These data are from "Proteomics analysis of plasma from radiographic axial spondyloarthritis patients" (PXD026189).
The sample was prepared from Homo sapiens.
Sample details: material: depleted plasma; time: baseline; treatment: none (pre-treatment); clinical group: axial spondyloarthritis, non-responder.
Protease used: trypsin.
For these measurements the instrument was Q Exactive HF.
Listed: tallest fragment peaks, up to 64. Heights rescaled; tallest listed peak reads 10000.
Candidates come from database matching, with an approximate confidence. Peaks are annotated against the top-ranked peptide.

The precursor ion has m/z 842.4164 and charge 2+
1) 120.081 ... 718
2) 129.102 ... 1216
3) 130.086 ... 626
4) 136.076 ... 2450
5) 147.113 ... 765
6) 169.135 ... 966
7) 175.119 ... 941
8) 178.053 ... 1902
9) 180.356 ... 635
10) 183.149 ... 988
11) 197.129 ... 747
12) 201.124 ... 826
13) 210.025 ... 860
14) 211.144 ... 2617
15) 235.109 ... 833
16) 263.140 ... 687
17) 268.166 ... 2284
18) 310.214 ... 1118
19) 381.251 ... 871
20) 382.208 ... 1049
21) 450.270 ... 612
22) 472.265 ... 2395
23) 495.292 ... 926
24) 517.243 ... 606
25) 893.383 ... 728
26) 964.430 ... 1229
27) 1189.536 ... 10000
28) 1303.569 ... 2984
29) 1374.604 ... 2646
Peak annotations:
175.119: y1 +R
893.383: y6
964.430: y7 +A
1189.536: y9 +PQ
1303.569: y10 +N
1374.604: y11 +A
211.144: b2 +LP
310.214: b3 +V
381.251: b4 +A
495.292: b5 +N
472.265: y3-18
183.149: a2
169.135: int PV-28
197.129: int PV
268.166: int PVA
382.208: int PVAN
Peptide: LPVANPQAC(cam)ENW(ox)LR
ID confidence: 70%
Competing matches: other, probability 30%